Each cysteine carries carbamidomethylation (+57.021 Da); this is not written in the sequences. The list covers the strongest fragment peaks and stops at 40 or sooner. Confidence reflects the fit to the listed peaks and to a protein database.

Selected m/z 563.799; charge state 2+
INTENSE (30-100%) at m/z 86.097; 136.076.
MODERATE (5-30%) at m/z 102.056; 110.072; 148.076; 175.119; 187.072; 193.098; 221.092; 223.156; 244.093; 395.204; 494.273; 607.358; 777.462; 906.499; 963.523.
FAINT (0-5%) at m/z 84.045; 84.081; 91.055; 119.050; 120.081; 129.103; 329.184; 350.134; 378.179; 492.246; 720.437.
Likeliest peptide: YGEGLLVGYR
Assignment confidence: 0.99
PTMs: none | Elemental formula: C52H79N13O15 | Bond coverage: 8 of 9 | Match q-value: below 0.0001 | Observed mass: 1125.583 Da | Order taken from the database: G8-Y9
Peak labels: [(84.045, "imm E-H2O"), (86.097, "imm L/I"), (102.056, "imm E"), (136.076, "imm Y"), (175.119, "y1"), (187.072, "internal GE"), (193.098, "a2"), (221.092, "b2"), (244.093, "internal GEG"), (350.134, "b3"), (378.179, "y3-NH3"), (395.204, "y3"), (494.273, "y4"), (607.358, "y5"), (720.437, "y6"), (777.462, "y7"), (906.499, "y8"), (963.523, "y9")]

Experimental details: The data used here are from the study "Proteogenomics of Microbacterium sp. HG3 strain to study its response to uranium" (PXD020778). The sample was taken from Microbacterium sp. Conditions of this sample: strain: HG3. The proteins underwent trypsin digestion. Instrument = Q Exactive HF.